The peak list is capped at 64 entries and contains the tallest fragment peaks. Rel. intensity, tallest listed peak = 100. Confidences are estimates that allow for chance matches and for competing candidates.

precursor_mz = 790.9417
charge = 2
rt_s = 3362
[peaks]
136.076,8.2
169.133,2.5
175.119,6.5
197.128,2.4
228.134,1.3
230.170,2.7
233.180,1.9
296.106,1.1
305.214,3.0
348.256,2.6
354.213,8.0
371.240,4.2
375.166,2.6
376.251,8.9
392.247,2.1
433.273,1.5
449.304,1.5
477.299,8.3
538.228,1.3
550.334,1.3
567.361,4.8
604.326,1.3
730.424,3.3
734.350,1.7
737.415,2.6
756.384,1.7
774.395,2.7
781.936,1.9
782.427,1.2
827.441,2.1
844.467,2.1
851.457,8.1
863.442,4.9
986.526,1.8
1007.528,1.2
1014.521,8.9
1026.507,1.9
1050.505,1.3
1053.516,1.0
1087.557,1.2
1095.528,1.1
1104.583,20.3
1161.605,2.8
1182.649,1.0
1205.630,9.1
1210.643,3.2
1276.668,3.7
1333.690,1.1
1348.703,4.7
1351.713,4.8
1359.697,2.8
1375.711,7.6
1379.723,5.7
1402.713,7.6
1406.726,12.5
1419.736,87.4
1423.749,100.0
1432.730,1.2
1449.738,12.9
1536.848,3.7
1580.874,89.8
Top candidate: [TMTpro]-ATPYNYPVPVR (confidence 0.99)
Mods: a TMTpro tag on the N-terminus | Calculated monoisotopic mass: 1579.8683 Da | Matched intensity: 43% | Neutral mass: 1579.869 Da
Annotation: 136.076: imm Y, 175.119: y1, 305.214: cleaved tag, 348.256: a1, 354.213: y3-NH3, 371.240: y3, 375.166: PYN internal, 376.251: b1, 449.304: a2, 477.299: b2, 538.228: PYNY internal, 550.334: y5-NH3, 567.361: y5, 730.424: y6, 734.350: PYNYPV internal, 737.415: b4, 781.936: p-H2O^2+, 782.427: p-NH3^2+, 827.441: y7-NH3, 844.467: y7, 851.457: b5, 986.526: a6, 1007.528: y8, 1014.521: b6, 1087.557: y9-NH3, 1104.583: y9, 1182.649: a8, 1205.630: y10, 1210.643: b8, 1580.874: p

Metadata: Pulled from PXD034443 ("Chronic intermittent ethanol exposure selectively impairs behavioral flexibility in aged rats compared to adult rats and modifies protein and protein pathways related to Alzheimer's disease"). Sampled organism(s): Rattus norvegicus. Sample conditions: material: hippocampus; time: aged (70 weeks old at start); tmt mix: ethanol gavage and water gavage rats; fraction: 17. Protease used: trypsin. Mass spectrometer used: Q Exactive HF.